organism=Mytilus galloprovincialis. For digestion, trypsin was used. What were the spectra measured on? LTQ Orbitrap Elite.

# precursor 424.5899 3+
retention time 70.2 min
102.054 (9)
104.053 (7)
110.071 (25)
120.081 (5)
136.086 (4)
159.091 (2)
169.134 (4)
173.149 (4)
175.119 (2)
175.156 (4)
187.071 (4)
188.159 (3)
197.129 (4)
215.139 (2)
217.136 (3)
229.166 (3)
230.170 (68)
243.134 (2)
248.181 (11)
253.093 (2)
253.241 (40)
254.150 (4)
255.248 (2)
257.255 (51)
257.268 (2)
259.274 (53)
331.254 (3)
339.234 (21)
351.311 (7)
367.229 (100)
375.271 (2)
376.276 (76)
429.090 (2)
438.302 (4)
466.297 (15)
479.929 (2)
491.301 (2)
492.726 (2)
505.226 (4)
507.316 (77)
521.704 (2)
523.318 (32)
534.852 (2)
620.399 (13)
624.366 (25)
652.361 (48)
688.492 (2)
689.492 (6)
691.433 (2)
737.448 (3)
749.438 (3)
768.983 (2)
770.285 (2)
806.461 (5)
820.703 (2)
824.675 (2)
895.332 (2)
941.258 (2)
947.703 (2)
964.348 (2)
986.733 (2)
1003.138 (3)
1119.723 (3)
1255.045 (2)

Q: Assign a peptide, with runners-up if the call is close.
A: [+229.1629]-HVGELMK[+229.1629] - 99%

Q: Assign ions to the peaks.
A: 102.054 (imm. E) | 104.053 (imm. M) | 110.071 (imm. H) | 187.071 (int(GE)) | 215.139 (int(EL-CO)) | 230.170 (whole tag) | 243.134 (int(EL)) | 339.234 (a1) | 367.229 (b1) | 376.276 (y1) | 438.302 (a2) | 466.297 (b2) | 507.316 (y2) | 523.318 (b3) | 620.399 (y3) | 624.366 (a4) | 652.361 (b4) | 749.438 (y4) | 806.461 (y5)

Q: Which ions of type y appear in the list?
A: y1, y2, y3, y4 and y5.

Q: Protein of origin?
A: Eukaryotic translation initiation factor 2 subunit 1 (MGAL_10B055447, A0A8B6DKW8), residues 113 to 119.

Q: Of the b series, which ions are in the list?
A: b1, b2, b3 and b4.

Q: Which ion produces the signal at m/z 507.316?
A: The peak at m/z 507.316 is y2: the last 2 residues (MK), charge 1+.